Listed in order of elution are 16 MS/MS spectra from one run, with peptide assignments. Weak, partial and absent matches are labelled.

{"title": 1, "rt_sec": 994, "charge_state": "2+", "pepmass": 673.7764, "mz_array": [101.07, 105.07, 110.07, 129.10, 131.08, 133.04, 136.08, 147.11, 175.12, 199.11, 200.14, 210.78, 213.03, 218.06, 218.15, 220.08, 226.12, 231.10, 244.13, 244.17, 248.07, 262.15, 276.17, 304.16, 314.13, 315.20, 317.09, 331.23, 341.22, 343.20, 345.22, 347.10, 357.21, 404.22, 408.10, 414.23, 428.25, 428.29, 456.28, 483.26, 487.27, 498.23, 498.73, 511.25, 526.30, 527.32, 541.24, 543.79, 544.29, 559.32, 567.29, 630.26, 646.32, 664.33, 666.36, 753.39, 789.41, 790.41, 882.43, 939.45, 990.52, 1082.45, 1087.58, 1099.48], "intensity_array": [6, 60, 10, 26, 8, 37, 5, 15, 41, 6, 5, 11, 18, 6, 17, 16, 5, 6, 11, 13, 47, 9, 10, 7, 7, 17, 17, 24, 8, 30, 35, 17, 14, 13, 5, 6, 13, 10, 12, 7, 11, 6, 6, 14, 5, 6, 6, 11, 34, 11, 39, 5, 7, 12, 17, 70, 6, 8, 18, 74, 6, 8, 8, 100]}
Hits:
1. SC(cam)C(cam)GESVYQTR 99%
Calculated monoisotopic mass: 1345.5391 Da; Precursor error: -0.6 ppm; Share of listed intensity explained: 48%
Explained peaks:
101.07: imm(Q)
133.04: imm(C(cam))
136.08: imm(Y)
175.12: y1
218.06: internal C(cam)G
220.08: a2
248.07: b2
276.17: y2
347.10: internal C(cam)GE
404.22: y3
408.10: b3
541.24: y9-H2O++
567.29: y4
630.26: y10++
666.36: y5
753.39: y6
882.43: y7
939.45: y8
1082.45: y9-NH3
1099.48: y9

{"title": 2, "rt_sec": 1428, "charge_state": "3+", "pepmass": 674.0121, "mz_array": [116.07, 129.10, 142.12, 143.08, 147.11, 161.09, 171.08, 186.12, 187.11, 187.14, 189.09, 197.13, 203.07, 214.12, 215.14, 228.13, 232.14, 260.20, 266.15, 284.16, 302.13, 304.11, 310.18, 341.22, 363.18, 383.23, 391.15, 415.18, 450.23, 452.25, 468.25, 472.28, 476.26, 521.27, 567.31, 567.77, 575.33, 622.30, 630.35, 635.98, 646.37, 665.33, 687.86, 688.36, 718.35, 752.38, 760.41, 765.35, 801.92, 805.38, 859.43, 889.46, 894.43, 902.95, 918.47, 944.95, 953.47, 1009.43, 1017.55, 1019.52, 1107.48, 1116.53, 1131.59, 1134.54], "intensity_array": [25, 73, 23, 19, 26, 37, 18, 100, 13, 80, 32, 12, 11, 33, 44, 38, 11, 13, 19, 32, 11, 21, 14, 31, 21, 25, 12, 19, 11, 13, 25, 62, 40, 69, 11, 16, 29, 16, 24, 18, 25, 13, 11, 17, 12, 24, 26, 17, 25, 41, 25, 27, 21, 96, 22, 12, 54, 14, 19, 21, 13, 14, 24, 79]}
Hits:
1. ITSDVEDKNKENAVIMGR via the M+1 peak 99%
Calculated monoisotopic mass: 2018.0103 Da; Share of listed intensity explained: 40%
Explained peaks:
187.14: a2
197.13: b2-H2O
215.14: b2
232.14: y2
284.16: b3-H2O
302.13: internal SDV
304.11: internal TSD
363.18: y3
476.26: y4
575.33: y5
630.35: y11++
635.98: y17+++
646.37: y6
687.86: y12++
688.36: y12++ M+1
752.38: y13++
760.41: y7
801.92: y14++
859.43: y15++
889.46: y8
902.95: y16++
944.95: y17-NH3++
953.47: y17++
1017.55: y9
1131.59: y10

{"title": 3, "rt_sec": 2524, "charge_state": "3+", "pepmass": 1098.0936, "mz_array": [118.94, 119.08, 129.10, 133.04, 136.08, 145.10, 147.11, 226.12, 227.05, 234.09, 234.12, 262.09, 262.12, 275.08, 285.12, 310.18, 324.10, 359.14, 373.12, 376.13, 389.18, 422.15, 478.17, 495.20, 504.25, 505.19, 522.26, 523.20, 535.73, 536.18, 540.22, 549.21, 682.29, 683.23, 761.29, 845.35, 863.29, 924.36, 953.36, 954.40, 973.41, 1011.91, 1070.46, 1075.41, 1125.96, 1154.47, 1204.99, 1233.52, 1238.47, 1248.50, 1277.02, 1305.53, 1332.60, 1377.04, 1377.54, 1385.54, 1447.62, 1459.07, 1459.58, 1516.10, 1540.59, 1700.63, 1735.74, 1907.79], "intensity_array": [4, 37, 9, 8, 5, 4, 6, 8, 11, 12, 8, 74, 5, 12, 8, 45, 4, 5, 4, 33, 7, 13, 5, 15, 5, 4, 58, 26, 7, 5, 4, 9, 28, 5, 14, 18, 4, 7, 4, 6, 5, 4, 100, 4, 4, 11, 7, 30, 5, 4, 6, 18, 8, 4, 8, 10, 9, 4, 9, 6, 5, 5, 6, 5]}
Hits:
1. TC(cam)NFC(cam)GGSTGGGGGN(deam)GDC(cam)KDVYPQYC(cam)PDYK 98%
Calculated monoisotopic mass: 3291.2638 Da; Precursor error: -1.5 ppm; Share of listed intensity explained: 84%
Explained peaks:
129.10: y1-H2O
133.04: imm(C(cam))
136.08: imm(Y)
147.11: y1
226.12: internal PQ
234.09: a2
234.12: internal NF-CO
262.09: b2
262.12: internal NF
275.08: internal C(cam)N
310.18: y2
324.10: internal YC(cam)
373.12: internal C(cam)PD
376.13: b3
389.18: internal YPQ
422.15: internal C(cam)NF
495.20: a4
504.25: y4-H2O
505.19: b4-H2O
522.26: y4
523.20: b4
535.73: y8++
549.21: internal PQYC(cam)
682.29: y5
683.23: b5
761.29: internal PQYC(cam)PD
845.35: y6
954.40: y15++
973.41: y7
1011.91: y16++
1070.46: y8
1125.96: y20++
1154.47: y21++
1204.99: y22++
1233.52: y9
1248.50: y23++
1277.02: y24++
1305.53: y25++
1332.60: y10
1385.54: y26++
1447.62: y11
1459.07: y27++
1459.58: y27++ M+1
1516.10: y28++
1735.74: y13
1907.79: y15

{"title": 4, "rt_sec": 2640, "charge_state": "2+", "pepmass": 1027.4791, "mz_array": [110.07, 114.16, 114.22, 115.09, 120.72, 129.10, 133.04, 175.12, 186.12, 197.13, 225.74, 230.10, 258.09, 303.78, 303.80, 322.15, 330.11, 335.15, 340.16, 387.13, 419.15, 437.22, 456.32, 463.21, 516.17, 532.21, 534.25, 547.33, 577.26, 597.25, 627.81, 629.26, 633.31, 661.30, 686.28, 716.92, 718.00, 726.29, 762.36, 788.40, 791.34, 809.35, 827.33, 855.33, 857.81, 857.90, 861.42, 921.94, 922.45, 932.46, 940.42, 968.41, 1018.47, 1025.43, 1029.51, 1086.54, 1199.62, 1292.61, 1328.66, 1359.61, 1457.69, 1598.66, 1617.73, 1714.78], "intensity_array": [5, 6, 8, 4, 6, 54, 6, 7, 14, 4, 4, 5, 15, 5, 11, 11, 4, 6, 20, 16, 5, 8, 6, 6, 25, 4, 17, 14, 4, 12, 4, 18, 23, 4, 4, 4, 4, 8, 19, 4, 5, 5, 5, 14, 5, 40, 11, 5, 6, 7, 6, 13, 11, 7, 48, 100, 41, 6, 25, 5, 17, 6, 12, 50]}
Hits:
1. GN(-nh3)GKPC(cam)EELGPAVEVAQC(cam)R 70%
2. none of these 30%
Explained peaks:
133.04: imm(C(cam))
175.12: y1
186.12: internal GK
230.10: internal PC(cam)-CO
258.09: internal PC(cam)
322.15: b4-H2O
335.15: y2
340.16: b4
387.13: internal PC(cam)E
437.22: b5
463.21: y3
516.17: internal PC(cam)EE
534.25: y4
597.25: b6
629.26: internal PC(cam)EEL
633.31: y5
686.28: internal PC(cam)EELG
726.29: b7
762.36: y6
827.33: a8
855.33: b8
857.90: y15++
861.42: y7
921.94: y16++
922.45: y16++ M+1
932.46: y8
940.42: b18++
968.41: b9
1018.47: precursor-H2O++
1025.43: b10
1029.51: y9
1086.54: y10
1199.62: y11
1292.61: b13
1328.66: y12
1457.69: y13
1617.73: y14
1714.78: y15

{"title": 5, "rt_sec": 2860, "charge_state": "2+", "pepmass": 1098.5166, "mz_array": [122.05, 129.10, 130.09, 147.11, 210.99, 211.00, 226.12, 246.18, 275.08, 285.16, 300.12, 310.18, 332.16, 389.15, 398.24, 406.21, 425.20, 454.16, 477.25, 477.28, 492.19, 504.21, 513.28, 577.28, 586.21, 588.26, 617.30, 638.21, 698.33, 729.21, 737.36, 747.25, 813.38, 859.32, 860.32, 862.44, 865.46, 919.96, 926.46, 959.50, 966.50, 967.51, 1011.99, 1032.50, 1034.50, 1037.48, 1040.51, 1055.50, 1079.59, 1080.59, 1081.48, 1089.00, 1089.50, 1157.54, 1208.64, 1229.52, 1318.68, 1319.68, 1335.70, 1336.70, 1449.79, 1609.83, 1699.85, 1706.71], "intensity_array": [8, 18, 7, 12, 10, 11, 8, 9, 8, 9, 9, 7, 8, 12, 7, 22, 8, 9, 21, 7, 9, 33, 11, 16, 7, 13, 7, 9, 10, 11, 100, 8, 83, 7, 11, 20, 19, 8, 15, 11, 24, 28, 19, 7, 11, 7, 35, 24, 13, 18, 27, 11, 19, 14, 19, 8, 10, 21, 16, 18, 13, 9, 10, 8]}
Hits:
1. DGPSDNC(cam)IQQ(deam)LTKPYAC(cam)VK via the M+1 peak 85%
2. none of these 15%
Calculated monoisotopic mass: 2194.0035 Da; Share of listed intensity explained: 57%
Explained peaks:
129.10: y1-H2O
130.09: y1-NH3
147.11: y1
246.18: y2
275.08: internal NC(cam)
300.12: internal PSD
332.16: internal PYA
406.21: y3
454.16: b5-H2O
477.25: y4
492.19: internal PYAC(cam)
586.21: b6
729.21: b7-NH3
737.36: y6
859.32: b8
860.32: b8 M+1
862.44: y14++
865.46: y7
966.50: y8
967.51: y8 M+1
1011.99: y17++
1040.51: y18++
1079.59: y9
1080.59: y9 M+1
1089.00: precursor-H2O++
1089.50: precursor-NH3++
1208.64: y10
1229.52: b11
1318.68: y11-H2O
1319.68: y11-NH3
1336.70: y11
1449.79: y12
1609.83: y13

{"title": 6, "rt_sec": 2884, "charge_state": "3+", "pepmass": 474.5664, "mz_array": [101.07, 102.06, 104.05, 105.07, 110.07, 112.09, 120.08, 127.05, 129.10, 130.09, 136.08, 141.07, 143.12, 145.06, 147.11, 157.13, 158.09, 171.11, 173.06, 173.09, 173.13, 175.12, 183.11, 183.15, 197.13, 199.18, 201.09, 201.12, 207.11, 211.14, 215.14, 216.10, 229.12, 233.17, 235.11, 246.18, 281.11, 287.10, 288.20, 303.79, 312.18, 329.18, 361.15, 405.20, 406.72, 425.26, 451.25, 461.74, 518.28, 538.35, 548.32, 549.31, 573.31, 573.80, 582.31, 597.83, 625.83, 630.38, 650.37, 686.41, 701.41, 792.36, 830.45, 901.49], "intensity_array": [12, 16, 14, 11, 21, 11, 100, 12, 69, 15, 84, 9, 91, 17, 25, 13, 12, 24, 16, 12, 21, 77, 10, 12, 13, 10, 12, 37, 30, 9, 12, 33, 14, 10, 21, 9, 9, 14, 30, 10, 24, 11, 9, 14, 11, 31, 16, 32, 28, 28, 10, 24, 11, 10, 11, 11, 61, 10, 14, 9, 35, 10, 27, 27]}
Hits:
1. DGNAYAEYLLHR 99%
Calculated monoisotopic mass: 1420.6735 Da; Precursor error: +2.7 ppm; Share of listed intensity explained: 32%
Explained peaks:
102.06: imm(E)
110.07: imm(H)
112.09: imm(R-NH3)
136.08: imm(Y)
145.06: a2
158.09: y1-NH3
173.06: b2
175.12: y1
287.10: b3
312.18: y2
406.72: y6-H2O++
425.26: y3
451.25: y7++
538.35: y4
701.41: y5
830.45: y6
901.49: y7

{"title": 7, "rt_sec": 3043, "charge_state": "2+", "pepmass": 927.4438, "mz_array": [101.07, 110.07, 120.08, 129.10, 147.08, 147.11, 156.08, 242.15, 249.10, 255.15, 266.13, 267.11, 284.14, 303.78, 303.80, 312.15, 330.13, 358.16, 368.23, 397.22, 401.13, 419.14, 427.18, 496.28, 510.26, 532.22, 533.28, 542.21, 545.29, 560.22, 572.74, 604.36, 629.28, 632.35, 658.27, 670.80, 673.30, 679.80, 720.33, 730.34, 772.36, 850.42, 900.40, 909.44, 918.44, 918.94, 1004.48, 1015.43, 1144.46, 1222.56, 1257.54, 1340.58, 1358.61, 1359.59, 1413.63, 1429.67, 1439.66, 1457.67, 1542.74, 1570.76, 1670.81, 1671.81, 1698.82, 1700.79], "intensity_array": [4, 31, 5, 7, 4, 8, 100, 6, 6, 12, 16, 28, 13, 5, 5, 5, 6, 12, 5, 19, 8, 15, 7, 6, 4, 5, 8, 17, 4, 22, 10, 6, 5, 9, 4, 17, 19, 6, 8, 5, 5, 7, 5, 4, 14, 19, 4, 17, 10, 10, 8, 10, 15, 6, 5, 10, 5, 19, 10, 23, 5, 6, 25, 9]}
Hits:
1. ERNEELEDELTVLQH 98%
Calculated monoisotopic mass: 1852.8803 Da; Precursor error: -3.9 ppm; Share of listed intensity explained: 65%
Explained peaks:
101.07: imm(Q)
110.07: imm(H)
156.08: y1
242.15: internal LQ
266.13: y2-H2O
267.11: y2-NH3
284.14: y2
358.16: internal LED
397.22: y3
496.28: y4
572.74: b9++
629.28: b10++
658.27: b5
670.80: b11-H2O++
679.80: b11++
720.33: b12-H2O++
900.40: b7
918.44: precursor-H2O++
918.94: precursor-NH3++
1015.43: b8
1144.46: b9
1257.54: b10
1340.58: b11-H2O
1358.61: b11
1429.67: a12
1439.66: b12-H2O
1457.67: b12
1570.76: b13
1670.81: a14
1671.81: a14 M+1
1698.82: b14

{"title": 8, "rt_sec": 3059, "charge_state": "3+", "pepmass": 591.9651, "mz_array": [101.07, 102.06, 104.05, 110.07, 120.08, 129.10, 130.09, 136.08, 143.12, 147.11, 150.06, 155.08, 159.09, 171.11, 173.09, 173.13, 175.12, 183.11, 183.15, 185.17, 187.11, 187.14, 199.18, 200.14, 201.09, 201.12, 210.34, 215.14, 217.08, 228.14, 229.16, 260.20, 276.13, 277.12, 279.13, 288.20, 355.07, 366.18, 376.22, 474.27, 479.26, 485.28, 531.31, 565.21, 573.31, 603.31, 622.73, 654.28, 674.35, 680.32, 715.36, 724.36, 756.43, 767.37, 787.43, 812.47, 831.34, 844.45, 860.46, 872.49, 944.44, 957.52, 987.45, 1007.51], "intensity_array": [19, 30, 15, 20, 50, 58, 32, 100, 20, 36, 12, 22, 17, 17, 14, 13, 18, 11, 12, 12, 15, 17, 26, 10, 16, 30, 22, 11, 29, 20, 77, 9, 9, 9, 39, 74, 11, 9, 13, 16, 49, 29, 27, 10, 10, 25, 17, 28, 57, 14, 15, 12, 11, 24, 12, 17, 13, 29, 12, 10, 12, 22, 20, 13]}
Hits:
1. (carb)-HTKDEIYGIAEADLR 60%
2. none of these 40%
Explained peaks:
102.06: imm(E)
110.07: imm(H)
136.08: imm(Y)
175.12: y1
288.20: y2
474.27: y4
603.31: y5
654.28: b5
674.35: y6
767.37: b6
787.43: y7
844.45: y8
987.45: b8
1007.51: y9

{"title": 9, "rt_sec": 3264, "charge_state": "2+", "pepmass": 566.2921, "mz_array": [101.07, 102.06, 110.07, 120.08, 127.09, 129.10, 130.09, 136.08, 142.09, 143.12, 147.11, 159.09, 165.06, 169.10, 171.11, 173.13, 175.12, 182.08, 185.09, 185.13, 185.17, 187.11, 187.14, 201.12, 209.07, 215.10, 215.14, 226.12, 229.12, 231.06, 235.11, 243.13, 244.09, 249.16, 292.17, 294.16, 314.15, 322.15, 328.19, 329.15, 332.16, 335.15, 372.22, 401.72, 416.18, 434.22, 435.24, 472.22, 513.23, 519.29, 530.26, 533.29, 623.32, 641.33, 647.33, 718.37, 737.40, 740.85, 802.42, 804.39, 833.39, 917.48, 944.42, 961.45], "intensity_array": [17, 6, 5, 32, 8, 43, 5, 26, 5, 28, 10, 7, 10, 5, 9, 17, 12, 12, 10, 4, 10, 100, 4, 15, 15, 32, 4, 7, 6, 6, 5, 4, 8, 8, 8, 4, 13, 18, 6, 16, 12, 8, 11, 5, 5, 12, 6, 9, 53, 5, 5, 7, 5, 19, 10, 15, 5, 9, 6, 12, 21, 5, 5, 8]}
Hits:
1. DVIYKPSFY 99%
Calculated monoisotopic mass: 1130.5648 Da; Precursor error: +4.3 ppm; Share of listed intensity explained: 42%
Explained peaks:
120.08: imm(F)
136.08: imm(Y)
182.08: y1
187.11: a2
215.10: b2
314.15: internal PSF-H2O
328.19: b3
329.15: y2
332.16: internal PSF
416.18: y3
513.23: y4
623.32: y5-H2O
641.33: y5
804.39: y6
917.48: y7

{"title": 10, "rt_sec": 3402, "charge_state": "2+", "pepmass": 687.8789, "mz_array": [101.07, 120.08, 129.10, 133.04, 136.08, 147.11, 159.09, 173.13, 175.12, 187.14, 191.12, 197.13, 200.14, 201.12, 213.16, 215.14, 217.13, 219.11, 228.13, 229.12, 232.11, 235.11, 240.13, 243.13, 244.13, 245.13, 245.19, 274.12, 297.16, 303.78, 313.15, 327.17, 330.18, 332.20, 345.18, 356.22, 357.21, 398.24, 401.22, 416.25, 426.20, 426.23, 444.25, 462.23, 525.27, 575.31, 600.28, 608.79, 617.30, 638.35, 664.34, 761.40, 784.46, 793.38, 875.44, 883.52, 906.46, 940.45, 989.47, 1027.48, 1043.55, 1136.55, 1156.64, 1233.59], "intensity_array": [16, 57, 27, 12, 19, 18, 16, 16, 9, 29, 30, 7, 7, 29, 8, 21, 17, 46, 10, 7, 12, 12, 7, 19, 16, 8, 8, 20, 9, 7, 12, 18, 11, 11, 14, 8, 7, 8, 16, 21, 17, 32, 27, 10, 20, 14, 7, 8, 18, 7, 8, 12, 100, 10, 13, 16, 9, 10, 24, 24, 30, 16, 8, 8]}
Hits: unknown

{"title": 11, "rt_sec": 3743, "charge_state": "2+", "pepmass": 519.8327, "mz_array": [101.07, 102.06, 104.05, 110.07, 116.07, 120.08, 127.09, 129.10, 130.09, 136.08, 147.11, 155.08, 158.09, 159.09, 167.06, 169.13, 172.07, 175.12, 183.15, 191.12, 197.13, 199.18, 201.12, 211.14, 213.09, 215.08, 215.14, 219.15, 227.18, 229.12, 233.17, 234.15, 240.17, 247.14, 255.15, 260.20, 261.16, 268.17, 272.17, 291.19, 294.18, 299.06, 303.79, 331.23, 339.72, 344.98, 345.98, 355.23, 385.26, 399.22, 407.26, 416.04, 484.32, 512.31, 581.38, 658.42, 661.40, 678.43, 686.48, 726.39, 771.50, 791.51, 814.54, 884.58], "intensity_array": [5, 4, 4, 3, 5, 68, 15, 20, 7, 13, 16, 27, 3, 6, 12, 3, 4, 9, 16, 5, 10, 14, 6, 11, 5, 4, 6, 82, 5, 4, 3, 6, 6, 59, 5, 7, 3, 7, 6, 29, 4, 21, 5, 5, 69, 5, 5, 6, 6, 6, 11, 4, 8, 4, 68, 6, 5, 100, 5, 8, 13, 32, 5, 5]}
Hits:
1. GPILDIVALK 85%
2. none of these 15%
Calculated monoisotopic mass: 1037.6485 Da; Precursor error: +2.3 ppm; Share of listed intensity explained: 14%
Explained peaks:
127.09: a2
129.10: y1-H2O
130.09: y1-NH3
147.11: y1
155.08: b2
240.17: a3
260.20: y2
268.17: b3
331.23: y3
658.42: y6
771.50: y7
884.58: y8

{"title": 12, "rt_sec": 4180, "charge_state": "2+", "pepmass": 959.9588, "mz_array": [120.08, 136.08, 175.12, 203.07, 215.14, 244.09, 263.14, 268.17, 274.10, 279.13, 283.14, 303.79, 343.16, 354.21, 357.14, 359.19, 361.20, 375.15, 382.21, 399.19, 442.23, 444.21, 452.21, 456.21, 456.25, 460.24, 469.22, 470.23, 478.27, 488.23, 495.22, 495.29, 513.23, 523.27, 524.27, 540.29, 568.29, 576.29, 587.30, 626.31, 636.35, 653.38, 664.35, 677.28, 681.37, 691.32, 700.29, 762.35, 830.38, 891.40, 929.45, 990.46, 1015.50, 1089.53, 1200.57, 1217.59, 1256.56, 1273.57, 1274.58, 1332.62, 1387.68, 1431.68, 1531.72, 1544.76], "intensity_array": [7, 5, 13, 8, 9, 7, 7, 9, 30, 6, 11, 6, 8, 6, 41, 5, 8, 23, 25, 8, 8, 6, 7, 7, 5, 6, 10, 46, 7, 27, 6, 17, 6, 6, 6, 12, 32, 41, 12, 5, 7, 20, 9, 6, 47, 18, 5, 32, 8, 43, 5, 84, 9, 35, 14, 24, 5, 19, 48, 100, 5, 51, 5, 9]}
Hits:
1. SDATLVDQVVEADSQWR 99%
Calculated monoisotopic mass: 1917.9068 Da; Precursor error: -2.0 ppm; Share of listed intensity explained: 63%
Explained peaks:
175.12: y1
203.07: b2
215.14: internal TL
244.09: internal DQ
274.10: b3
343.16: internal VDQ
357.14: b4-H2O
361.20: y2
375.15: b4
442.23: internal VDQV
460.24: a5
470.23: b5-H2O
488.23: b5
576.29: y4
587.30: b6
691.32: y5
762.35: y6
830.38: b8
891.40: y7
929.45: b9
990.46: y8
1089.53: y9
1200.57: y10-NH3
1217.59: y10
1332.62: y11
1431.68: y12
1544.76: y13

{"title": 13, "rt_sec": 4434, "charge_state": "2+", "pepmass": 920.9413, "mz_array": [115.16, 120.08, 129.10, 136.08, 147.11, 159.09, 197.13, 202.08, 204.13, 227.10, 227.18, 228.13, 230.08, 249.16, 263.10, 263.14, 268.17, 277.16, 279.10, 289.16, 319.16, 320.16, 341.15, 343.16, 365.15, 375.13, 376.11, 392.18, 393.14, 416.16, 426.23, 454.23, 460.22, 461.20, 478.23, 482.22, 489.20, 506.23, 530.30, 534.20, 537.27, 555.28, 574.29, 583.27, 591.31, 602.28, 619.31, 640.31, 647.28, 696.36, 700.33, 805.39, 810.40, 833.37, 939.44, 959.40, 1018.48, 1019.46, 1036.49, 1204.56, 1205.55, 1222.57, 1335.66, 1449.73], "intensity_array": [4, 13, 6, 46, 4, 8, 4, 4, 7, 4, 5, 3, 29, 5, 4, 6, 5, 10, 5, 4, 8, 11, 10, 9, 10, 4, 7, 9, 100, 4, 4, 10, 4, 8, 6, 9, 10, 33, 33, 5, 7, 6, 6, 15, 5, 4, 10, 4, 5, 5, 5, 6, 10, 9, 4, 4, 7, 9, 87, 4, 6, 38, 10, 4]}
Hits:
1. NDYLLWPENLTYDGK 99%
Calculated monoisotopic mass: 1839.8679 Da; Precursor error: +0.1 ppm; Share of listed intensity explained: 78%
Explained peaks:
129.10: y1-H2O
136.08: imm(Y)
147.11: y1
159.09: imm(W)
202.08: a2
204.13: y2
227.10: internal PE
227.18: internal LL
228.13: internal NL
230.08: b2
249.16: internal YL-CO
277.16: internal YL
279.10: internal DY
319.16: y3
341.15: internal PEN
365.15: a3
375.13: b3-H2O
376.11: b3-NH3
392.18: internal DYL
393.14: b3
454.23: internal PENL
478.23: a4
482.22: y4
489.20: b4-NH3
506.23: b4
555.28: internal PENLT
583.27: y5
591.31: a5
602.28: b5-NH3
619.31: b5
696.36: y6
805.39: b6
810.40: y7
939.44: y8
1018.48: y9-H2O
1019.46: y9-NH3
1036.49: y9
1204.56: y10-H2O
1205.55: y10-NH3
1222.57: y10
1335.66: y11

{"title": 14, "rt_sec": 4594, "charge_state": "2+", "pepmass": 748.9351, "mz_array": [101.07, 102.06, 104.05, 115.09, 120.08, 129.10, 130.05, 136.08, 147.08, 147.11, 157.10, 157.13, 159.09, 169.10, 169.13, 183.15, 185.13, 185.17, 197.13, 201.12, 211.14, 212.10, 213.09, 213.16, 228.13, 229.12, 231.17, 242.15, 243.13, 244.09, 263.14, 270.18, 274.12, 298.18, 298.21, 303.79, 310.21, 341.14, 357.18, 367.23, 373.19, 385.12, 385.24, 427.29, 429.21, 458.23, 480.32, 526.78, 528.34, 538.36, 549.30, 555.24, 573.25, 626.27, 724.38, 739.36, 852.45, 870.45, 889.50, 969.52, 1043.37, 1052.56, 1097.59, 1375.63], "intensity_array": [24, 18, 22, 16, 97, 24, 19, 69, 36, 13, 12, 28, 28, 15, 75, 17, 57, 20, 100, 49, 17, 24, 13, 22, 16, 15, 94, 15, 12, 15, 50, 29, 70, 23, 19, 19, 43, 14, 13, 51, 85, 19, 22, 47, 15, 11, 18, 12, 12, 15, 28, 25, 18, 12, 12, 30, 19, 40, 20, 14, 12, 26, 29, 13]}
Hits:
1. ALLSIDEGAVTPVLV 99%
Calculated monoisotopic mass: 1495.8498 Da; Precursor error: +3.9 ppm; Share of listed intensity explained: 32%
Explained peaks:
102.06: imm(E)
157.13: a2
185.13: b2
213.16: y2-H2O
228.13: internal GAV
231.17: y2
298.18: internal VTP
298.21: b3
310.21: internal PVL
357.18: internal EGAV
367.23: b4-H2O
385.24: b4
427.29: y4
480.32: b5-H2O
528.34: y5
724.38: b7-H2O
852.45: b9-H2O
870.45: b9
969.52: b10
1052.56: b11-H2O

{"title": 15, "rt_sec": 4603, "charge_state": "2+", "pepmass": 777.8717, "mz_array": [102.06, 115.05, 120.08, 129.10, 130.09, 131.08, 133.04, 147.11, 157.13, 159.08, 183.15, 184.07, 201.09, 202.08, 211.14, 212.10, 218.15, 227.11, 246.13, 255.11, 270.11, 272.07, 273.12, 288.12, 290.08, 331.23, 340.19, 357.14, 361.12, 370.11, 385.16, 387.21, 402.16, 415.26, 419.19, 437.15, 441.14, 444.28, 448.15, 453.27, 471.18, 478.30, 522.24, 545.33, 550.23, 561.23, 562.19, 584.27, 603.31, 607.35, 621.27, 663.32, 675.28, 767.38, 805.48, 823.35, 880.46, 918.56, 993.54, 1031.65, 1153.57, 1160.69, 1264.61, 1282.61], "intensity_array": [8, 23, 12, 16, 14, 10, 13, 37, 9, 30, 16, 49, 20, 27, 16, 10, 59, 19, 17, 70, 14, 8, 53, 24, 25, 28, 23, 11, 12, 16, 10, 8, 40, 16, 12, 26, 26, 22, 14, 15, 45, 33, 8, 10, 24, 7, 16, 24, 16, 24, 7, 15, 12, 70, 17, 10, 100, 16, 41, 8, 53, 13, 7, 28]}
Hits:
1. (carb)-ASAEC(cam)ILC(cam)EFIAK 90%
Calculated monoisotopic mass: 1553.7218 Da; Precursor error: +4.5 ppm; Share of listed intensity explained: 71%
Explained peaks:
102.06: imm(E)
115.05: b1
120.08: imm(F)
129.10: y1-H2O
130.09: y1-NH3
131.08: internal SA-CO
133.04: imm(C(cam))
147.11: y1
159.08: internal SA
184.07: b2-H2O
201.09: internal AE
202.08: b2
218.15: y2
255.11: b3-H2O
270.11: internal SAE-H2O
272.07: internal EC(cam)-H2O
273.12: b3
288.12: internal SAE
290.08: internal EC(cam)
331.23: y3
361.12: internal AEC(cam)
387.21: internal C(cam)IL
402.16: b4
437.15: internal C(cam)EF
448.15: internal SAEC(cam)
478.30: y4
550.23: internal LC(cam)EF
562.19: b5
607.35: y5
675.28: b6
767.38: y6
880.46: y7
993.54: y8
1153.57: y9
1264.61: y10-H2O
1282.61: y10

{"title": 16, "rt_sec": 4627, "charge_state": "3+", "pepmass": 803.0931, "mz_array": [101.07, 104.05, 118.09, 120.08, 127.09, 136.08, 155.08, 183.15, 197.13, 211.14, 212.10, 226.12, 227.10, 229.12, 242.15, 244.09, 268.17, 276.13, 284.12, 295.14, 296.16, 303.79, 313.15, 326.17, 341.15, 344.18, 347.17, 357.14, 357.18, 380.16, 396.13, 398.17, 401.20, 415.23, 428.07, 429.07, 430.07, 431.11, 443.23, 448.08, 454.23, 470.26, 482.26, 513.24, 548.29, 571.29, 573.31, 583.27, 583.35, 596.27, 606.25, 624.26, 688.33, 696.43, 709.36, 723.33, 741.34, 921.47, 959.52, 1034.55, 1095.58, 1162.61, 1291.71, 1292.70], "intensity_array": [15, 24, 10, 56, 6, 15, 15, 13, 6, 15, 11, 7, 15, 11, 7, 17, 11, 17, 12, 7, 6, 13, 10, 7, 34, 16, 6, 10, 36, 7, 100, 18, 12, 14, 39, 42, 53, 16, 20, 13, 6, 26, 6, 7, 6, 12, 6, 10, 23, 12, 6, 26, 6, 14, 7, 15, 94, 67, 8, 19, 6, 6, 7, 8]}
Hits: not identified

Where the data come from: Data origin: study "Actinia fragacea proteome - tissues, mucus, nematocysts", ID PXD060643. The sample analysed here came from Actinia fragacea. Conditions of this sample: extract: SDT buffer protein extract, trypsin digest. Protease: trypsin. Note that the data were acquired on Q Exactive HF with HCD fragmentation.